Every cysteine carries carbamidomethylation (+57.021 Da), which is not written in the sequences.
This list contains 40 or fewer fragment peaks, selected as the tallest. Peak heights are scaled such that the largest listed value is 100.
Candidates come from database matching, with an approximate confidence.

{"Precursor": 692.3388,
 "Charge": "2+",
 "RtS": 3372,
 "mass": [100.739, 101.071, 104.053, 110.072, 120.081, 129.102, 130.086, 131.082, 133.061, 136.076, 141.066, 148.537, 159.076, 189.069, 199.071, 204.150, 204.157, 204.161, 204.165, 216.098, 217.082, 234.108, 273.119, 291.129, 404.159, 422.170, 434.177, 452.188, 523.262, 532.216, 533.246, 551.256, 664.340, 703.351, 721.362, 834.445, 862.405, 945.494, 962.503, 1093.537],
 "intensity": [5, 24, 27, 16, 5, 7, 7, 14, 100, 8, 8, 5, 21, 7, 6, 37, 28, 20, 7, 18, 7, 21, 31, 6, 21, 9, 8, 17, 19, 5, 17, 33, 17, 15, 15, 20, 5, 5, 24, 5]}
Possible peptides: {"EGQHVIGLQMGTN": "99%"}
Theoretical neutral mass: 1382.6612 Da; Error: +1.3 ppm; Share of listed intensity explained: 75%; Backbone bonds with an ion: 9 of 12; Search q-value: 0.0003; Cleavage: one end was not made by the enzyme
Labelled peaks:
ion	m/z
immonium Q	101.071
immonium M	104.053
immonium H	110.072
y1	133.061
a2	159.076
internal-MG	189.069
y2-18	216.098
y2-17	217.082
y2	234.108
y3-18	273.119
y3	291.129
y4-18	404.159
y4	422.170
b4-18	434.177
b4	452.188
a5	523.262
y5-18	532.216
b5-18	533.246
b5	551.256
b6	664.340
b7-18	703.351
b7	721.362
b8	834.445
b9	962.503
b10	1093.537

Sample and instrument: The protease here was trypsin. Measured on Q Exactive.